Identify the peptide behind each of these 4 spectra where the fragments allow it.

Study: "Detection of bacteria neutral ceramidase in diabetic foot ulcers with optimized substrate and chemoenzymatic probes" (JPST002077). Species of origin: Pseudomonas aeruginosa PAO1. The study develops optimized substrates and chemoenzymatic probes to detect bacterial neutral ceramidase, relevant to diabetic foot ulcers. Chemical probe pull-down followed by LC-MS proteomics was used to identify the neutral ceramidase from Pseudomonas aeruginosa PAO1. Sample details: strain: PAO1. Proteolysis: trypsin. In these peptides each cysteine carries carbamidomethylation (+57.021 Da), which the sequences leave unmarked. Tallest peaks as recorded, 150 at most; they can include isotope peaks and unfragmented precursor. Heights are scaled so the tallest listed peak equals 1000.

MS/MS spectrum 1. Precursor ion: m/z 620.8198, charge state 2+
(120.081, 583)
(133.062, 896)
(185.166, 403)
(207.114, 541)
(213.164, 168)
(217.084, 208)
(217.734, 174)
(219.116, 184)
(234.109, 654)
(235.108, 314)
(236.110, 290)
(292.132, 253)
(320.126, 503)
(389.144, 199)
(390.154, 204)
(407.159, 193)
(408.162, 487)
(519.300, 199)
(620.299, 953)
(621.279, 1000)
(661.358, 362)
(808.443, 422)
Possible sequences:
1. KSGFVAAFAQTN (90%)
Precursor error: +0.2 ppm; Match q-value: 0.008; Protein match: Neutral ceramidase (PA0845, Q9I596); Residues: 258-269; Order not shown by the fragments: K1-V5, A6-F8, A9-Q10
Annotated peaks: y1 = 133.062 | y2 = 234.109 | immonium F = 120.081 | b8 = 808.443 | int. SGF = 292.132 | y2-NH3 = 217.084 | b5 = 519.300 | int. AF = 219.116

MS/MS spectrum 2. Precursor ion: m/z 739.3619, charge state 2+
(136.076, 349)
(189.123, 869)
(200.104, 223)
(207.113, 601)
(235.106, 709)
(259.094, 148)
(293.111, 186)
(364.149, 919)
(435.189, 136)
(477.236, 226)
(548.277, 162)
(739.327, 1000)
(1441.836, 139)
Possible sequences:
1. AYEIAGQAQEEVLG (90%)
Precursor error: -0.3 ppm; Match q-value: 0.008; Protein match: Neutral ceramidase (PA0845, Q9I596); Residues: 304-317; Order not shown by the fragments: A1-Y2, G6-V12, L13-G14
Annotated peaks: b3 = 364.149 | y2 = 189.123 | b2 = 235.106 | a2 = 207.113 | immonium Y = 136.076 | b4 = 477.236 | int. QA = 200.104 | int. YE = 293.111 | b5 = 548.277 | int. EE = 259.094

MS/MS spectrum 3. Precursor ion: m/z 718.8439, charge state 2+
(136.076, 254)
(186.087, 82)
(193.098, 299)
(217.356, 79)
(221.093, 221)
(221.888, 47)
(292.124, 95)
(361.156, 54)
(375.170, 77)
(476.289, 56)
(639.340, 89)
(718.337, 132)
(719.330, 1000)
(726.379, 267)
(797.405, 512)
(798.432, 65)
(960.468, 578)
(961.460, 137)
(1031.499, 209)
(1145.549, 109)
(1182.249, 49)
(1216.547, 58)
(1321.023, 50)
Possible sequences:
1. GYANAYASYVTTR (99%)
Precursor error: +0.0 ppm; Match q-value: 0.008; Protein match: Neutral ceramidase (PA0845, Q9I596); Residues: 464-476; Order not shown by the fragments: G1-Y2, V10-R13
Annotated peaks: y8 = 960.468 | y7 = 797.405 | a2 = 193.098 | y6 = 726.379 | immonium Y = 136.076 | b2 = 221.093 | y9 = 1031.499 | y10 = 1145.549 | b3 = 292.124 | y5 = 639.340 | int. AN = 186.087 | y4 = 476.289

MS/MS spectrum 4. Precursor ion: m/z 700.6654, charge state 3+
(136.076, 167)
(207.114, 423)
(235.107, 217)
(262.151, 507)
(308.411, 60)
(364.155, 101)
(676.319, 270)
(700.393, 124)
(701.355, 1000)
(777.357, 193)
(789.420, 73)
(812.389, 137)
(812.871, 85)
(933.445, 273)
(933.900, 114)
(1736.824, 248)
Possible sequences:
1. AYEIAGQAQEEVLGELDSR, carrying a sodium ion in place of a proton (+21.982 Da) at an undetermined site (40%)
Annotated peaks: y2 = 262.151 | a2 = 207.114 | y17++ = 933.445 | y6 = 676.319 | y16 = 1736.824 | b2 = 235.107 | immonium Y = 136.076 | y15++ = 812.389 | b3 = 364.155 | y7 = 789.420